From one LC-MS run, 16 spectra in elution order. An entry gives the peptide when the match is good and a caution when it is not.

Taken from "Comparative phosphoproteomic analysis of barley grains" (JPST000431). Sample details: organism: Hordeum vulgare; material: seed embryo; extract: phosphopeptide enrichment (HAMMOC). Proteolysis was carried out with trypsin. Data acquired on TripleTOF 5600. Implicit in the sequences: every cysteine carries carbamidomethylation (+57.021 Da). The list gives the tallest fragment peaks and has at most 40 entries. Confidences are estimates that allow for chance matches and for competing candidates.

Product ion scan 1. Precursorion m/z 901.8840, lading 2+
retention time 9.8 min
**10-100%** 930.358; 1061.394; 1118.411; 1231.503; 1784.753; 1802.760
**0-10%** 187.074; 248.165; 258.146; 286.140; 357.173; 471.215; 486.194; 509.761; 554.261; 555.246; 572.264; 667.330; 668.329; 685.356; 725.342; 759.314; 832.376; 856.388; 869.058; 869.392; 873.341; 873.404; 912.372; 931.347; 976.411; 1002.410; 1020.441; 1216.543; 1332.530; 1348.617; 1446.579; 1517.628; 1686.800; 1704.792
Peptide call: DAVANTLGMGGDNTS(+79.97)ATK (60%) or DAVANTLGMGGDNTS(+79.97)TAK (20%) or DAVANTLGMGGDNTSAT(+79.97)K (20%)
Ions assigned, taking the likeliest candidate: b2 at 187.074; y2 at 248.165; a3 at 258.146; b3 at 286.140; b4 at 357.173; b5 at 471.215; y4 at 486.194; b6-18 at 554.261; b6-17 at 555.246; b6 at 572.264; b7-18 at 667.330; b7-17 at 668.329; b7 at 685.356; b8-17 at 725.342; y15^2+ at 759.314; y9-98 at 832.376; b9-17 at 856.388; y8 at 873.341; b9 at 873.404; y9 at 930.358; y11-98 at 1020.441; y10 at 1061.394; y11 at 1118.411; b13 at 1216.543; y12 at 1231.503; y13 at 1332.530; y14-98 at 1348.617; y14 at 1446.579; y15 at 1517.628; prec at 1802.760

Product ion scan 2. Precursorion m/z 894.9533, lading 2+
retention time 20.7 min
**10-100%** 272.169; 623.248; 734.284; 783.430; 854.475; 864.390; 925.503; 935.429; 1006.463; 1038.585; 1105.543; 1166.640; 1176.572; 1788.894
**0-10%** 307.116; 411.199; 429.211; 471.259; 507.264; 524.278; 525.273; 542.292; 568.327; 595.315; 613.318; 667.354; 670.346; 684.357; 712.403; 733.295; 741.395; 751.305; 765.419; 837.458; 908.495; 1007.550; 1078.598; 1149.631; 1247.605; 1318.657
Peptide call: LAASQAAAVAAIQPSS(+79.97)PR (90%) or LAASQAAAVAAIQPS(+79.97)SPR (10%)
Molecular formula: C73H126N23O27P; Backbone bonds with an ion: 10 of 17
Ions assigned, taking the likeliest candidate: y2 at 272.169; b5 at 471.259; b6-18 at 524.278; b6-17 at 525.273; b6 at 542.292; b7-18 at 595.315; b7 at 613.318; y5 at 623.248; b8 at 684.357; y6-18 at 733.295; y6-17 at 734.284; y6 at 751.305; b9-18 at 765.419; b9 at 783.430; b10-17 at 837.458; b10 at 854.475; y7 at 864.390; b11-17 at 908.495; b11 at 925.503; y8 at 935.429; y9 at 1006.463; y10-98 at 1007.550; b12 at 1038.585; y11-98 at 1078.598; y10 at 1105.543; b13-17 at 1149.631; b13 at 1166.640; y11 at 1176.572; y12 at 1247.605; y13 at 1318.657; prec at 1788.894

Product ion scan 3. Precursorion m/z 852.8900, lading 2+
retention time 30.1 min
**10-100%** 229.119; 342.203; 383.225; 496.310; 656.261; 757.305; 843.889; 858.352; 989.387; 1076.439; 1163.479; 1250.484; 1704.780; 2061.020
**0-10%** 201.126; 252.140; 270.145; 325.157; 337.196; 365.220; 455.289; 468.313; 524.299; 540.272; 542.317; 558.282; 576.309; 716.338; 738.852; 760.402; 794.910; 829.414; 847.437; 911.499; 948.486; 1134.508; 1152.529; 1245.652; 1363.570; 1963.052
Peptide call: VELLSSSMTTPTSS(+79.97)GK (45%) or VELLSSSMTTPTS(+79.97)SGK (35%) or VELLSSSMTTPT(+79.97)SSGK (15%)
Ions assigned, taking the likeliest candidate: a2 at 201.126; b2 at 229.119; b3 at 342.203; b4 at 455.289; b5-18 at 524.299; b5 at 542.317; y6-98 at 558.282; y6 at 656.261; y7 at 757.305; b8-18 at 829.414; prec-18^2+ at 843.889; b8 at 847.437; y8 at 858.352; b9 at 948.486; y9 at 989.387; y10 at 1076.439; y12-98 at 1152.529; y11 at 1163.479; y12 at 1250.484; y13 at 1363.570; prec at 1704.780

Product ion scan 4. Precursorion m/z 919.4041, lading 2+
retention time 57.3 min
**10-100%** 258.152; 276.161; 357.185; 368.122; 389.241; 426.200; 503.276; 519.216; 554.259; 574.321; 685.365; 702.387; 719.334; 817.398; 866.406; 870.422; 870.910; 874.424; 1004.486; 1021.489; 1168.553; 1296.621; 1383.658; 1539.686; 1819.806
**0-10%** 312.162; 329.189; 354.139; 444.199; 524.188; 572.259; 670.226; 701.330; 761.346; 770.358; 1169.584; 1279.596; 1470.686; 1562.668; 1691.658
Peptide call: SIS(+79.97)SSQFFGDQANLEK (85%) or S(+79.97)ISSSQFFGDQANLEK (15%)
Molecular formula: C76H117N20O31P; Backbone bonds with an ion: 12 of 15
Ions assigned, taking the likeliest candidate: y2 at 276.161; b3 at 368.122; y3 at 389.241; y4 at 503.276; b6-98 at 572.259; y5 at 574.321; y6 at 702.387; b7-98 at 719.334; y14-98^2+ at 770.358; y7 at 817.398; b8-98 at 866.406; prec-98^2+ at 870.422; y8 at 874.424; y9-17 at 1004.486; y9 at 1021.489; y10 at 1168.553; y11-17 at 1279.596; y11 at 1296.621; y12 at 1383.658; y13 at 1470.686; y14-98 at 1539.686; b14 at 1562.668

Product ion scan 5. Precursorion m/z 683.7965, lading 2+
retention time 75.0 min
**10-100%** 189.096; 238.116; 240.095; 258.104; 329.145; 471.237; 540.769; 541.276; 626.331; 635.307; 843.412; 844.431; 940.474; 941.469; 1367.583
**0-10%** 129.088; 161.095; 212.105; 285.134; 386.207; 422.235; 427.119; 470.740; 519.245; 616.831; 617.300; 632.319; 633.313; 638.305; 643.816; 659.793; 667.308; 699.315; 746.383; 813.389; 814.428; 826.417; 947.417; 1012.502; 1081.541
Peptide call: TSS(+79.97)APPNLDEQK (80%) or TS(+79.97)SAPPNLDEQK (10%) or T(+79.97)SSAPPNLDEQK (10%)
Ions assigned, taking the likeliest candidate: a2 at 161.095; b3-98 at 258.104; b4-98 at 329.145; y3-18 at 386.207; b4 at 427.119; y8^2+ at 470.740; y4 at 519.245; y10-98^2+ at 540.769; y5 at 632.319; y6 at 746.383; y7 at 843.412; y8 at 940.474

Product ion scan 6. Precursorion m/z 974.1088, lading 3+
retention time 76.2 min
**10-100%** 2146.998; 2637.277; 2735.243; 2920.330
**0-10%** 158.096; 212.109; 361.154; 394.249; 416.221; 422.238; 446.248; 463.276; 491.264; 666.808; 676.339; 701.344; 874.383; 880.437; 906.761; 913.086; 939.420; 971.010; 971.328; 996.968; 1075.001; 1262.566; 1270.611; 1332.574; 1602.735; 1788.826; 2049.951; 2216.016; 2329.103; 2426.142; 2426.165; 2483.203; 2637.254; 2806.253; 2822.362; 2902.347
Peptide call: NAPGGPLS(+79.97)PGGFSVNRPGTGGMMPGM(+15.99)PGAR (75%) or NAPGGPLS(+79.97)PGGFSVNRPGTGGMMPGMP(+15.99)GAR (5%)
Ions assigned, taking the likeliest candidate: internal PGGPL at 422.238; y14^2+ at 666.808; b8-98 at 676.339; y7 at 701.344; y20^2+ at 996.968; y25^2+ at 1262.566; y27-98^2+ at 1270.611; y14 at 1332.574; y16 at 1602.735; y18 at 1788.826; y21 at 2049.951; y22 at 2146.998; y23-98 at 2216.016; y24-98 at 2329.103; y25-98 at 2426.142; y26-98 at 2483.203; y28-98 at 2637.254; y28 at 2735.243; y29 at 2806.253; prec at 2920.330

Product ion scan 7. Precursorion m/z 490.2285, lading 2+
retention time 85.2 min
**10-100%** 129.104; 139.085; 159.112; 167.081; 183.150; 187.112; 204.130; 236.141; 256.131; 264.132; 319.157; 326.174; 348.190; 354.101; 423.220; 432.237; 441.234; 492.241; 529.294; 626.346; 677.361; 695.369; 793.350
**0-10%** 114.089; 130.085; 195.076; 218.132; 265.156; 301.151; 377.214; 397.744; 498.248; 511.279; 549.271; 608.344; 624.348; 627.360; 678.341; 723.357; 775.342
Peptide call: SVS(+79.97)PPLDGK (99%)
Molecular formula: C39H67N10O17P; Backbone bonds with an ion: 6 of 8; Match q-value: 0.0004
Ions assigned: y1-17 at 130.085; a2 at 159.112; y2 at 204.130; b3-98 at 256.131; y5^2+ at 265.156; y3-18 at 301.151; y3 at 319.157; y7-98^2+ at 348.190; b3 at 354.101; internal PPLD at 423.220; y4 at 432.237; prec-98^2+ at 441.234; y5-18 at 511.279; y5 at 529.294; y6-18 at 608.344; y6 at 626.346; b7-98 at 678.341; y7-98 at 695.369; y7-18 at 775.342; y7 at 793.350

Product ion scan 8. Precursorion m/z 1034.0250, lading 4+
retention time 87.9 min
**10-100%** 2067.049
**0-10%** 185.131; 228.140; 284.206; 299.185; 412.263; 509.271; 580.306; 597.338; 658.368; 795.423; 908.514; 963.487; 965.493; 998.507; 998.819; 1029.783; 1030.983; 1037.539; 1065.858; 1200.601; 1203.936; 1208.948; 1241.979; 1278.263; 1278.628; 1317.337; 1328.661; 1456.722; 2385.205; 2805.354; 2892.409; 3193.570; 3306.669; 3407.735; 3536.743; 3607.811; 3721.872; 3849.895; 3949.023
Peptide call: IAVQNAETLSLTSPRS(+79.97)PTGSTTSALLQQYELHQQQVR (35%) or IAVQNAETLSLTS(+79.97)PRSPTGSTTSALLQQYELHQQQVR (30%) or IAVQNAETLSLTSPRSPTGS(+79.97)TTSALLQQYELHQQQVR (5%) or IAVQNAETLSLTSPRSPTGSTTS(+79.97)ALLQQYELHQQQVR (5%)
Ions assigned, taking the likeliest candidate: b2 at 185.131; b4 at 412.263; b5-17 at 509.271; b6-17 at 580.306; b6 at 597.338; y5 at 658.368; y6 at 795.423; y7 at 908.514; y26^3+ at 998.507; prec-17^4+ at 1029.783; y8 at 1037.539; y9 at 1200.601; y10 at 1328.661; y11 at 1456.722; prec^2+ at 2067.049; y21 at 2385.205; b27 at 2805.354; y25 at 2892.409; y28 at 3193.570; y29 at 3306.669; y30 at 3407.735; y31 at 3536.743; y32 at 3607.811; y33 at 3721.872; y34 at 3849.895; y35 at 3949.023

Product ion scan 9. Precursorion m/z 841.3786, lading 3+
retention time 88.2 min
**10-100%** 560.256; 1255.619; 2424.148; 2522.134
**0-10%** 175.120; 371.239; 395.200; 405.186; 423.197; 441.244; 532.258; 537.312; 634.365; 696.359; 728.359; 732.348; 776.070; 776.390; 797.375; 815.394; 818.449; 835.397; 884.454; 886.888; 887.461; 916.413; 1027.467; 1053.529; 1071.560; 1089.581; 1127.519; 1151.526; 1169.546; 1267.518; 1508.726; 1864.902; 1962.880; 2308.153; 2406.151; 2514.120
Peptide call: (+42.01)-AATHHPASPTGGKPSS(+79.97)PSPPS(+79.97)PVR (70%) or (+42.01)-AATHHPASPTGGKPS(+79.97)SPSPPS(+79.97)PVR (15%)
Ions assigned, taking the likeliest candidate: y1 at 175.120; y3 at 371.239; b4-18 at 405.186; b4 at 423.197; internal PTGGK at 441.244; y5-98 at 537.312; b5 at 560.256; y6-98 at 634.365; b7 at 728.359; y6 at 732.348; b8-18 at 797.375; b8 at 815.394; y8-98 at 818.449; b18-18^2+ at 886.888; y8 at 916.413; b21-98^2+ at 1027.467; b12 at 1127.519; y11-98 at 1169.546; b13 at 1255.619; y11 at 1267.518; b16-98 at 1508.726; y19-98 at 1864.902; y19 at 1962.880; prec at 2522.134

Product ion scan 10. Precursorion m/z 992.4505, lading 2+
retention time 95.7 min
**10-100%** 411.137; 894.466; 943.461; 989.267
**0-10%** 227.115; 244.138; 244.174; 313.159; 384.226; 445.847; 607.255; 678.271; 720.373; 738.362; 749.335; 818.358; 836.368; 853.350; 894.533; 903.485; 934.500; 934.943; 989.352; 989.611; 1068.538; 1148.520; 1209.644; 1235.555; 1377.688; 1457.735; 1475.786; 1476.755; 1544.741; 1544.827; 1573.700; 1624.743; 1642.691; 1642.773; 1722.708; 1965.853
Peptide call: SRS(+79.97)PVAASPVVNGEAAS(+79.97)PK (98%)
Molecular formula: C77H132N24O33P2; Backbone bonds with an ion: 7 of 18; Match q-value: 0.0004
Ions assigned: b2-17 at 227.115; b2 at 244.138; b3-98 at 313.159; y4-98 at 384.226; b3 at 411.137; b5 at 607.255; b7 at 749.335; b8-18 at 818.358; b8 at 836.368; y8 at 853.350; b10-98 at 934.500; prec-98^2+ at 943.461; y11 at 1148.520; y12 at 1235.555; b16-98 at 1475.786; b16 at 1573.700; b17-98 at 1642.773; b17-18 at 1722.708

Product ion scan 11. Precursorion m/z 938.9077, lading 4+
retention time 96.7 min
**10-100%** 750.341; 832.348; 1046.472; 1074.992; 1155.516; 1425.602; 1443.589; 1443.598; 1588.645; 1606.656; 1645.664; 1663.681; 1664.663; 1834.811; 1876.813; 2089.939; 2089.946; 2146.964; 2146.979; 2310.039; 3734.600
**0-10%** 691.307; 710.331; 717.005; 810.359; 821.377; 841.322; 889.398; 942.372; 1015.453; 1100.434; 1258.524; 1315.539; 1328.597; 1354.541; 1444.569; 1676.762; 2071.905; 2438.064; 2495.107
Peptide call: DNQQHM(+15.99)ATGTGTGGAYGPGTGTGGAYGQQGHAGMAGTGEK (90%)
Molecular formula: C151H230N50O59S2; Backbone bonds with an ion: 16 of 39; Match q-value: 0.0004
Ions assigned: y8 at 750.341; y17^2+ at 810.359; y9 at 821.377; b17^2+ at 832.348; b7 at 841.322; y19^2+ at 889.398; b8 at 942.372; y11 at 1015.453; b10 at 1100.434; y25^2+ at 1155.516; b12 at 1258.524; b13 at 1315.539; y14 at 1328.597; b14-18 at 1354.541; b15-18 at 1425.602; b15 at 1443.589; b16-18 at 1588.645; b16 at 1606.656; b17-18 at 1645.664; b17 at 1663.681; y18 at 1676.762; y20 at 1834.811; prec^2+ at 1876.813; y23-18 at 2071.905; y23 at 2089.939; y24 at 2146.964; y25 at 2310.039; y27 at 2438.064; y28 at 2495.107

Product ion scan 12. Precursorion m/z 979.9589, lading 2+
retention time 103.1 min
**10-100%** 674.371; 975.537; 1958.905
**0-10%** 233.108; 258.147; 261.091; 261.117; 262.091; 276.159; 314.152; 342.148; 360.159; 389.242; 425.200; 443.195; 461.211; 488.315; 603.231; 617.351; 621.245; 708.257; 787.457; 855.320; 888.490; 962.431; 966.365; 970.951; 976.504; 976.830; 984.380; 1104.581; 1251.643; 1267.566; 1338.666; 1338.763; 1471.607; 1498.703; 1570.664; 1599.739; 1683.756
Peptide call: EMVTCSFESTLGEVIEK (99%)
Molecular formula: C83H135N19O31S2; Backbone bonds with an ion: 14 of 16; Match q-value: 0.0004
Ions assigned: y2-18 at 258.147; b2 at 261.091; y2 at 276.159; b3-18 at 342.148; b3 at 360.159; y3 at 389.242; b4-18 at 443.195; b4 at 461.211; y4 at 488.315; b5-18 at 603.231; y5 at 617.351; b5 at 621.245; y6 at 674.371; b6 at 708.257; y7 at 787.457; y8 at 888.490; b8-18 at 966.365; prec-18^2+ at 970.951; y9 at 975.537; b8 at 984.380; y10 at 1104.581; y11 at 1251.643; y12 at 1338.666; b13 at 1471.607; y13 at 1498.703; b14 at 1570.664; y14 at 1599.739; b15 at 1683.756; prec at 1958.905

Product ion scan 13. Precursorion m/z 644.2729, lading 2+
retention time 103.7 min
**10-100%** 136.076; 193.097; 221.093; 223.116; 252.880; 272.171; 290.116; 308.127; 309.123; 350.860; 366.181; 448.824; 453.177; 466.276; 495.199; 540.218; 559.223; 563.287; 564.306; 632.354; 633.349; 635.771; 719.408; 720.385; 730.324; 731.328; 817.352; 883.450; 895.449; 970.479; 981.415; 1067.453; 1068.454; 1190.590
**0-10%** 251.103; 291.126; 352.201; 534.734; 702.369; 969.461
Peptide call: GYSYSPS(+79.97)PPPR (99%)
Molecular formula: C55H79N14O20P; Backbone bonds with an ion: 6 of 10; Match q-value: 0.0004
Ions assigned: immonium Y at 136.076; a2 at 193.097; b2 at 221.093; internal YS at 251.103; y2 at 272.171; b3-18 at 290.116; b3 at 308.127; y3-17 at 352.201; b4-18 at 453.177; y4 at 466.276; b5-18 at 540.218; y6-98 at 632.354; prec-17^2+ at 635.771; y6 at 730.324; y7 at 817.352; y9-98 at 969.461; y9 at 1067.453

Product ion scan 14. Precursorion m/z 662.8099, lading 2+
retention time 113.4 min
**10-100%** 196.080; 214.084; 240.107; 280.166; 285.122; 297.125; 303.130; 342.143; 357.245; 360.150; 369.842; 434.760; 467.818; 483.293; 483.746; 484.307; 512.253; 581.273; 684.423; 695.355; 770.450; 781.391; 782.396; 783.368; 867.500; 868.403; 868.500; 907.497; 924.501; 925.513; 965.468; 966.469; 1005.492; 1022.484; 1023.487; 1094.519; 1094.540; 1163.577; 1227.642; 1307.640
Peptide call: GSSAGPSSLGS(+79.97)PLK (90%)
Molecular formula: C52H90N15O23P; Backbone bonds with an ion: 6 of 13; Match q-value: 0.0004
Ions assigned: b3-18 at 214.084; b4-18 at 285.122; b4 at 303.130; b5-18 at 342.143; y3 at 357.245; b5 at 360.150; y5-98 at 483.293; y5 at 581.273; y8-98 at 770.450; y7 at 781.391; b10-18 at 783.368; y9-98 at 867.500; y8 at 868.403; y10-98 at 924.501; y9 at 965.468; y10 at 1022.484

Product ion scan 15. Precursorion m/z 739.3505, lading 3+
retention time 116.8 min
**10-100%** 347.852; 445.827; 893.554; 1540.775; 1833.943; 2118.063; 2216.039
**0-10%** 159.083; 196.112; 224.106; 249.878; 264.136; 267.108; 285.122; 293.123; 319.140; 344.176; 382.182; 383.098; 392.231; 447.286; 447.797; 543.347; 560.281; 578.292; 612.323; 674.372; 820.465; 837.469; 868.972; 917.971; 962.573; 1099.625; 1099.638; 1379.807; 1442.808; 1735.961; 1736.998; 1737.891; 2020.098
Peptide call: ASGS(+79.97)PPVPVM(+15.99)HS(+79.97)PPRPVTVK (65%) or AS(+79.97)GSPPVPVM(+15.99)HS(+79.97)PPRPVTVK (25%)
Ions assigned, taking the likeliest candidate: b4-98 at 285.122; b4 at 383.098; y8^2+ at 447.286; y5 at 543.347; b7-98 at 578.292; y8 at 893.554; y9-98 at 962.573; y10-98 at 1099.638; y13-98 at 1442.808; y13 at 1540.775; y16-98 at 1735.961; y16 at 1833.943; prec at 2216.039

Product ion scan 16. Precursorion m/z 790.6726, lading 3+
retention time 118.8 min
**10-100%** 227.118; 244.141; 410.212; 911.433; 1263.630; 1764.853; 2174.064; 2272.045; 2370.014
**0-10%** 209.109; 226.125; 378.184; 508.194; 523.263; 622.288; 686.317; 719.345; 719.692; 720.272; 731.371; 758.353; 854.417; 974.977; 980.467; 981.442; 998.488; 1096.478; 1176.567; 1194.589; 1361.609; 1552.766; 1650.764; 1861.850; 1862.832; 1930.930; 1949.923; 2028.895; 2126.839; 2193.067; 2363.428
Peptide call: SRPS(+79.97)PDYGRPVS(+79.97)PQYGAYGR (90%)
Molecular formula: C97H146N30O36P2; Backbone bonds with an ion: 7 of 19
Ions assigned: b2-17 at 227.118; b2 at 244.141; y3-17 at 378.184; b4-98 at 410.212; b4 at 508.194; y5 at 523.263; b6-98 at 622.288; y6 at 686.317; b6 at 720.272; y8 at 911.433; y9-98 at 980.467; b9-98 at 998.488; b9 at 1096.478; y11-98 at 1176.567; b11-98 at 1194.589; b12-98 at 1361.609; y14-98 at 1552.766; y14 at 1650.764; y16-98 at 1764.853; y16 at 1862.832; y18-98 at 2028.895; y18 at 2126.839; prec at 2370.014